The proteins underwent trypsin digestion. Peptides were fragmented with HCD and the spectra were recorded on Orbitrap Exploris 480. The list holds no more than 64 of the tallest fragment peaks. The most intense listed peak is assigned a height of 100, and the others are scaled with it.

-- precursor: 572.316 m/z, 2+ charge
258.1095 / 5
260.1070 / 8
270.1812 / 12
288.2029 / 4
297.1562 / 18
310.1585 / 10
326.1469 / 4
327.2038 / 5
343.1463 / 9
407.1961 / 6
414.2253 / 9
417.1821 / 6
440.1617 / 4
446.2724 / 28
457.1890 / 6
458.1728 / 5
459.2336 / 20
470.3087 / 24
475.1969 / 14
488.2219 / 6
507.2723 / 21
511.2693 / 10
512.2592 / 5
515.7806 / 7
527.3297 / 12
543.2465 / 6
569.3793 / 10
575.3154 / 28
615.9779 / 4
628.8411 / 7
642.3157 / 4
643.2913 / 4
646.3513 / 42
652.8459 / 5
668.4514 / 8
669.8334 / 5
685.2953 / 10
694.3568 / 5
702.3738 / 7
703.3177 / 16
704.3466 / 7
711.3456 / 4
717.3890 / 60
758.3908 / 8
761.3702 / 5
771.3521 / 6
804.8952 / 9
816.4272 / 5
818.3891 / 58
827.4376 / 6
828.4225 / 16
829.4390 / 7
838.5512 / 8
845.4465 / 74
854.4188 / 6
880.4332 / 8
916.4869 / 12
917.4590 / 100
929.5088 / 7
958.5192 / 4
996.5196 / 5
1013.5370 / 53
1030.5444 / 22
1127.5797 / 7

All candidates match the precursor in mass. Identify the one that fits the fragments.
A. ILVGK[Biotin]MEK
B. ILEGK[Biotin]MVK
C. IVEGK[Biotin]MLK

It is A, ILVGK[Biotin]MEK.

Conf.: 0.85
Labelled peaks:
270.1812 int LVG
407.1961 y3
459.2336 y6^2+
511.2693 int VGK[Biotin]
515.7806 y7^2+
543.2465 int GK[Biotin]M
642.3157 int VGK[Biotin]M
761.3702 y4
818.3891 y5
917.4590 y6
1030.5444 y7